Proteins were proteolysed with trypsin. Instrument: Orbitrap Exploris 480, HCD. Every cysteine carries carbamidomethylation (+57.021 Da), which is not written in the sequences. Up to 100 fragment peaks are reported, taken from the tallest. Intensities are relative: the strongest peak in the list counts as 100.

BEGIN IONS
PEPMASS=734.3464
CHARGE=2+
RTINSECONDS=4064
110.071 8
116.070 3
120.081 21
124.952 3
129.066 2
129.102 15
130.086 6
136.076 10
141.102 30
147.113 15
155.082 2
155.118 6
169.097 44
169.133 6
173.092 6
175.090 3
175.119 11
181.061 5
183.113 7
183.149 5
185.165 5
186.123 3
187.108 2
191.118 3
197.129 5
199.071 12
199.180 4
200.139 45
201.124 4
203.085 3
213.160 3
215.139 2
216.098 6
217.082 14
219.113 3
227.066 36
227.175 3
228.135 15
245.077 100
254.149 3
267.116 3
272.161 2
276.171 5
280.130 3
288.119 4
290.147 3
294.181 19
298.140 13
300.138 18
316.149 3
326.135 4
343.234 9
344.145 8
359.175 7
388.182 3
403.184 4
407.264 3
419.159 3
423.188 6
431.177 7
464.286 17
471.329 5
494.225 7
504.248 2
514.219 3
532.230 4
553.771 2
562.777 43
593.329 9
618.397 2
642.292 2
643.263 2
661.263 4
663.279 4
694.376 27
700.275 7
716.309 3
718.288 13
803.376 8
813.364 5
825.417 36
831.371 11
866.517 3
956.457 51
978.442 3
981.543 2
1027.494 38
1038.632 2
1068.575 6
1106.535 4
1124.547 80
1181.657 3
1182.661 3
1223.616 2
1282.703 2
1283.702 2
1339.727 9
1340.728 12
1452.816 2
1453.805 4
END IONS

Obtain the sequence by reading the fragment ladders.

A neutral mass of 1466.678 Da follows from the precursor at m/z 734.3464 with charge 2+.

y ions, from the C-terminus, starting at water plus a proton (19.018):
y1 147.113: +128.095 = K
y2 294.181: +147.068 = F
y3 407.264: +113.083 = L/I
y4 464.286: +57.022 = G
y5 593.329: +129.043 = E
y6 694.376: +101.047 = T
y7 825.417: +131.041 = M
y8 956.457: +131.040 = M
y9 1027.494: +71.037 = A
y10 1124.547: +97.053 = P
y11 1223.616: +99.069 = V
From the end of the y ladder to the whole peptide (MH+): 244.07 = a gap that fits D + E, or M(+15.99) + P (order open)

b ladder from the N-terminus, baseline proton = 1.007:
b2 245.077: +244.070 = a gap that fits D + E, or M(+15.99) + P (order open)
b3 344.145: +99.068 = V

Putting the steps together: (244.070 Da)VPAMMTEGLFK. This is not a full sequence. Leu and Ile weigh the same, so both are written L.

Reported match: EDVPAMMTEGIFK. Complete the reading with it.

- ED: calculated 244.070, observed 244.070
Peptide mass: 1466.679 Da (calculated).

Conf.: 0.99
Peak assignments:
- 147.113: y(1)
- 294.181: y(2)
- 407.264: y(3)
- 464.286: y(4)
- 593.329: y(5)
- 694.376: y(6)
- 825.417: y(7)
- 956.457: y(8)
- 1027.494: y(9)
- 1124.547: y(10)
- 562.777: y(10)^2
- 1223.616: y(11)
- 245.077: b(2)
- 344.145: b(3)
- 129.102: y(1)-H2O
- 130.086: y(1)-NH3
- 276.171: y(2)-H2O
- 1106.535: y(10)-H2O
- 553.771: y(10)-H2O^2
- 227.066: b(2)-H2O
- 326.135: b(3)-H2O
- 423.188: b(4)-H2O
- 494.225: b(5)-H2O
- 217.082: a(2)
- 316.149: a(3)
- 141.102: internal PA-CO
- 169.097: internal PA
- 169.133: internal VP-CO
- 175.090: internal AM-CO
- 197.129: internal VP
- 203.085: internal AM
- 288.119: internal TEG
- 300.138: internal PAM
- 419.159: internal MTEG
- 431.177: internal PAMM
- 661.263: internal PAMMTE
- 120.081: imm(F)
Probable second peptide in the scan: NLMATSQIGTLSDFTFKPVK [z=3] - b(2) 228.135, y(3) 343.234, b(3) 359.175, y(4) 471.329, y(5) 618.397, y(7) 866.517, y(8) 981.543, y(9) 1068.575, y(10) 1181.657, y(11) 1282.703, y(12) 1339.727, y(13) 1452.816